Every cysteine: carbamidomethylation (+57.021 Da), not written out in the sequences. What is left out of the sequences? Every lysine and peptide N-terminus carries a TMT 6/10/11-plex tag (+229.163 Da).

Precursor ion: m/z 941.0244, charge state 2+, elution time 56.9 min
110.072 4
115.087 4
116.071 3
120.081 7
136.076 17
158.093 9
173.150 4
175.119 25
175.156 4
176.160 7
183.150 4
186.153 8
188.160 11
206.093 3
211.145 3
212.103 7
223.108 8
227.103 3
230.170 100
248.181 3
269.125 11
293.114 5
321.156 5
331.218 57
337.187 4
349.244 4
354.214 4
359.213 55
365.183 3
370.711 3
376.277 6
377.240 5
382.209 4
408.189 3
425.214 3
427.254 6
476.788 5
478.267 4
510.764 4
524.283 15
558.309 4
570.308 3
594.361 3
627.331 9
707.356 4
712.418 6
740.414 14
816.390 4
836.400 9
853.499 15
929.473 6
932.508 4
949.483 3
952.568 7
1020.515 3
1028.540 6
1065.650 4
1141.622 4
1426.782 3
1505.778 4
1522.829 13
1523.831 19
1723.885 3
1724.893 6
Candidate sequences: {"EPNGLIVLYEVSYR": "almost certain"}
PTMs: only the fixed ones | Formula: C84[13C]4H138N19[15N]O25 | Theoretical neutral mass: 1880.0247 Da | Bond coverage: 10 of 13 | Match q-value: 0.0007 | From protein: Insulin receptor (Insr, P15208) | Position in protein: 866-879 | Neutral mass: 1880.034 Da
Fragment annotation:
136.076	imm(Y)
158.093	y1-NH3
175.119	y1
212.103	int PN
230.170	cleaved tag
269.125	int PNG
293.114	int YE
321.156	y2-NH3
331.218	a1
359.213	b1
382.209	int PNGL
408.189	y3-NH3
425.214	y3
524.283	y4
570.308	b3
594.361	int PNGLIV
627.331	b4
712.418	a5
740.414	b5
816.390	y6
853.499	b6
929.473	y7
932.508	prec-NH3++
952.568	b7
1028.540	y8
1065.650	b8
1141.622	y9
1522.829	y13
1523.831	y13 iso1
Likely also present: FSNEEIAMATVTALR [z=2] - b4 707.356, b5 836.400, b6 949.483, b7 1020.515

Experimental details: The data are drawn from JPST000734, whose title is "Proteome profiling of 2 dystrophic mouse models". The origin of the sample is Mus musculus. Proteins were proteolysed with trypsin. Instrument used: Q Exactive. Fragmentation used: HCD.